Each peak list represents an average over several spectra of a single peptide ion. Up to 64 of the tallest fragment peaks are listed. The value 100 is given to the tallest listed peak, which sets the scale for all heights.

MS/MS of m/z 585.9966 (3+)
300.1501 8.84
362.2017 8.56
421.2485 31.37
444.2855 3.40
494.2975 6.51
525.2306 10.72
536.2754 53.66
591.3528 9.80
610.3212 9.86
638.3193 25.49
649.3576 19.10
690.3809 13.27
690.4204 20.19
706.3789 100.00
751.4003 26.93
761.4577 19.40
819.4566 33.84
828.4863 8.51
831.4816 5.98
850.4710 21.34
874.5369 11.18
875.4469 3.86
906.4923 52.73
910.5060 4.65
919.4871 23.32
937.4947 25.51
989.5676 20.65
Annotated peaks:
mz,ion
421.2485,y3
525.2306,b5
536.2754,y4
610.3212,a6
638.3193,b6
649.3576,y5
706.3789,y6
751.4003,b7
819.4566,y7
850.4710,b8
906.4923,y8
919.4871,b9-H2O
937.4947,b9
Putative peptide: TQASHLLVSLGIDVFR
How sure: firm, 99%
Calculated mass: 1754.9679 Da; Explained intensity: 75%; Bonds covered: 9 of 15; Residues the ladder does not order: T1-H5, V14-R16

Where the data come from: The sample is from Zea mays. The peptide ions were fragmented by CID.